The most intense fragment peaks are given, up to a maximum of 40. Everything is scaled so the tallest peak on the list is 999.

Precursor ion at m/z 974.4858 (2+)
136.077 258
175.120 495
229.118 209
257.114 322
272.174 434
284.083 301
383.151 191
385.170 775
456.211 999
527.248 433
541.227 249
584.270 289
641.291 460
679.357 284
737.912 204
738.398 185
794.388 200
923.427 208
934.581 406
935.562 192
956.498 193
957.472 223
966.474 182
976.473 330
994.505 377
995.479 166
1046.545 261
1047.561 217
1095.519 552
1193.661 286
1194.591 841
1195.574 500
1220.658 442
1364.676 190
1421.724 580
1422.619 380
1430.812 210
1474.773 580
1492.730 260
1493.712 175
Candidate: (fo)-DIQAAGGIVTAEDLNNYR - probable
Calculated monoisotopic mass: 1946.9334 Da; Cleavages seen: 12 of 17; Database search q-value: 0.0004; Precursor neutral mass: 1946.957 Da; Order not shown by the fragments: D1-I2, T10-A11, L14-Y17
What each peak is: {"136.077": "imm(Y)", "175.120": "y1", "229.118": "a2", "257.114": "b2", "385.170": "b3", "456.211": "b4", "527.248": "b5", "584.270": "b6", "641.291": "b7", "679.357": "y5", "794.388": "y6", "923.427": "y7", "1095.519": "y9", "1194.591": "y10", "1364.676": "y12", "1421.724": "y13", "1492.730": "y14"}

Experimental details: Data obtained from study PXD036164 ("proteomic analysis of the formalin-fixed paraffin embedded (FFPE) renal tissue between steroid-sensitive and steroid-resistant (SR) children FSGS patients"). Sample: Homo sapiens. Digested with trypsin. For these measurements the instrument was Q Exactive HF and fragmentation was done by HCD.